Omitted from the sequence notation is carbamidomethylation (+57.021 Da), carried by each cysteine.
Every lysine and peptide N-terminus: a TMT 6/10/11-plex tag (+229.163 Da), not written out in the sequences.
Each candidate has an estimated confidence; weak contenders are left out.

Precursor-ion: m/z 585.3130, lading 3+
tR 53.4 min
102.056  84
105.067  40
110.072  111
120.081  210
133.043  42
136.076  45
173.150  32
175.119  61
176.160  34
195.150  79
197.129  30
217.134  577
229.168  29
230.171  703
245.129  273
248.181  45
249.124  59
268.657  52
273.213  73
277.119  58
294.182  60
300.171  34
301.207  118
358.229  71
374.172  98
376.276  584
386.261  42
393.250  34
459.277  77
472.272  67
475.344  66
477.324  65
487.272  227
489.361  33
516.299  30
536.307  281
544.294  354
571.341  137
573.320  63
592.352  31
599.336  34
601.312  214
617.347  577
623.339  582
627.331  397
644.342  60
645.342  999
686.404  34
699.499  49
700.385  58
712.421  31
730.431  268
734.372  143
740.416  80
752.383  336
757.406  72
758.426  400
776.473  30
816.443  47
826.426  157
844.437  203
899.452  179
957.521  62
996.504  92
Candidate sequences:
- AGEGTLPFESCK	99%
Mods: only the fixed ones; Error: +2.8 ppm; Bond coverage: 11 of 11; Source protein: ATP-binding cassette sub-family C member 9 (Abcc9, P70170); Protein positions: 619-630; Species: Mus musculus; Measured neutral mass: 1752.917 Da; Residues whose order the peaks leave open: none
Peaks accounted for:
645.342,b5
230.171,cleaved tag
376.276,y1
623.339,y3
217.134,internal-PF-28
617.347,a5
758.426,b6
627.331,b5-18
544.294,b4
752.383,y4
536.307,y2
245.129,internal-PF
730.431,a6
487.272,b3
120.081,F immonium
899.452,y5
734.372,y4-18
301.207,b1
374.172,internal-PFE
996.504,y6
102.056,E immonium
740.416,b6-18
459.277,a3
273.213,a1
358.229,b2
249.124,internal-FE-28
277.119,internal-FE
268.657,y2^2
133.043,C(cam) immonium
516.299,a4

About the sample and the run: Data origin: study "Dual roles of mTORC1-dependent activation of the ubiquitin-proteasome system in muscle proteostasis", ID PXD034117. Sample from Mus musculus. Protein cleavage by trypsin. These spectra were measured on Q Exactive HF.